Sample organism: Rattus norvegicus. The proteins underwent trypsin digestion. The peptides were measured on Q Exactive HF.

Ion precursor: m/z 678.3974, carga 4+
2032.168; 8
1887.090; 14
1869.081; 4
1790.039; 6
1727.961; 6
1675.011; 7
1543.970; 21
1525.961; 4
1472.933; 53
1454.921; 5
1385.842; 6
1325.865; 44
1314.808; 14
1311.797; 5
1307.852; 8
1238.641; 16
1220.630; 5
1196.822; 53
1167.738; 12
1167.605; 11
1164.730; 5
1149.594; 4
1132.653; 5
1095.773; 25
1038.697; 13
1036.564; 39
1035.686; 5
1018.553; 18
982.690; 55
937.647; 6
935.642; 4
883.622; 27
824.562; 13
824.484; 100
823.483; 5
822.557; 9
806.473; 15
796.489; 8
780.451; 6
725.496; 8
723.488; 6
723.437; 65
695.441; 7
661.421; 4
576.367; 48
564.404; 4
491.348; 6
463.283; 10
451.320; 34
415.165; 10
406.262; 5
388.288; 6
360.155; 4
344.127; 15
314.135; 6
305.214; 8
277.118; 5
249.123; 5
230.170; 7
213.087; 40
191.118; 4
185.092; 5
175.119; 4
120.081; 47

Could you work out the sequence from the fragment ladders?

The precursor ion (m/z 678.3974, charge 4+) has a neutral mass of 2709.560 Da.

y-ion ladder, read starting at the C-terminus, from H2O plus a proton (19.018):
y1 451.320: +432.302 = K(+304.21)
y2 883.622: +432.302 = K(+304.21)
y3 982.690: +99.068 = V
y4 1095.773: +113.083 = L/I
y5 1196.822: +101.049 = T
y6 1325.865: +129.043 = E
y7 1472.933: +147.068 = F
y8 1543.970: +71.037 = A
y9 1675.011: +131.041 = M
y10 1790.039: +115.028 = D
y11 1887.090: +97.051 = P
Intact peptide (MH+) less the final y ion: 823.48 = residues not identified by this step

b ions: N-terminus first, starting mass one proton (1.007):
b1 406.262: +405.255 = T with the terminal +304.21
b2 463.283: +57.021 = G
b3 576.367: +113.084 = L/I
b4 723.437: +147.070 = F
b5 824.484: +101.047 = T
b7 1036.564: +212.080 = a gap consistent with D + P
b8 1167.605: +131.041 = M
b9 1238.641: +71.036 = A

With a calculated mass of 2709.560 Da, (tmtpro)-TGLFTPDMAFETIVK(tmtpro)K(tmtpro) is the matched peptide. The masses do not tell L from I, so that choice is not read from the ladders.

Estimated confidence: 0.99
Peak assignments:
451.320 → y1+
883.622 → y2+
982.690 → y3+
1095.773 → y4+
1196.822 → y5+
1325.865 → y6+
1472.933 → y7+
1543.970 → y8+
1675.011 → y9+
1790.039 → y10+
1887.090 → y11+
406.262 → b1+
463.283 → b2+
576.367 → b3+
723.437 → b4+
824.484 → b5+
1036.564 → b7+
1167.605 → b8+
1238.641 → b9+
1307.852 → y6-H2O+
1454.921 → y7-H2O+
1525.961 → y8-H2O+
1869.081 → y11-H2O+
806.473 → b5-H2O+
1018.553 → b7-H2O+
1149.594 → b8-H2O+
1220.630 → b9-H2O+
695.441 → a4+
796.489 → a5+
185.092 → int. PD-CO
213.087 → int. PD
249.123 → int. FT
277.118 → int. FE
314.135 → int. TPD
344.127 → int. PDM
415.165 → int. PDMA
120.081 → Imm-F
305.214 → intact tag